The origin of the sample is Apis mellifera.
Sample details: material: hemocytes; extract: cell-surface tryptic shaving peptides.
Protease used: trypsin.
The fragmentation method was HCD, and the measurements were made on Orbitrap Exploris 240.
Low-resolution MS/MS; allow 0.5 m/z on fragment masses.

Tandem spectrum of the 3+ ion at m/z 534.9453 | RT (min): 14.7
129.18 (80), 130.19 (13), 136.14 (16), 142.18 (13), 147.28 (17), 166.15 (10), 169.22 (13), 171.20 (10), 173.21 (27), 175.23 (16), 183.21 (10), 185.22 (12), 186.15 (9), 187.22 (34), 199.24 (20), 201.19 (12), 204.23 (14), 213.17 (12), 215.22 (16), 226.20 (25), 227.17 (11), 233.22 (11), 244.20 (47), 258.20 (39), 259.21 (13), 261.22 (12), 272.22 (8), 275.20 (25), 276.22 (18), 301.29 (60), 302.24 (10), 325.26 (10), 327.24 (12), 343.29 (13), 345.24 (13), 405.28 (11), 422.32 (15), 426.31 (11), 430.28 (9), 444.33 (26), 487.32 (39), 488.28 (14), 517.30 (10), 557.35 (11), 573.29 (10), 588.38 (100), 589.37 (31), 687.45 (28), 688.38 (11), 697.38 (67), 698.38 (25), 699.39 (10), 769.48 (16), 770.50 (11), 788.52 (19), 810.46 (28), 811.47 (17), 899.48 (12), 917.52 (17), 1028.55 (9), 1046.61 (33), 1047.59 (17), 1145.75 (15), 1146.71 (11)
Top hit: ITDKVEETVTGEGPK, confident
Mass error: -0.5 ppm
Matched intensity: 48%
Organism: Apis mellifera
Residues whose order the peaks leave open: I1-T2, D3-K4
Fragment matches:
129.18 80 y1-H2O
130.19 13 none
136.14 16 none
142.18 13 none
147.28 17 y1
166.15 10 none
169.22 13 none
171.20 10 none
173.21 27 none
175.23 16 none
183.21 10 none
185.22 12 none
186.15 9 none
187.22 34 a2
199.24 20 none
201.19 12 none
204.23 14 none
213.17 12 none
215.22 16 b2
226.20 25 y2-H2O
227.17 11 none
233.22 11 none
244.20 47 y2
258.20 39 none
259.21 13 none
261.22 12 none
272.22 8 none
275.20 25 none
276.22 18 none
301.29 60 y3
302.24 10 none
325.26 10 none
327.24 12 none
343.29 13 none
345.24 13 none
405.28 11 none
422.32 15 none
426.31 11 none
430.28 9 y4
444.33 26 none
487.32 39 y5
488.28 14 y5 isotope
517.30 10 none
557.35 11 b5
573.29 10 y11²⁺
588.38 100 y6
589.37 31 y6 isotope
687.45 28 y7
688.38 11 y7 isotope
697.38 67 none
698.38 25 none
699.39 10 none
769.48 16 none
770.50 11 none
788.52 19 y8
810.46 28 none
811.47 17 none
899.48 12 y9-H2O or b8-NH3
917.52 17 y9
1028.55 9 none
1046.61 33 y10
1047.59 17 y10 isotope
1145.75 15 none
1146.71 11 none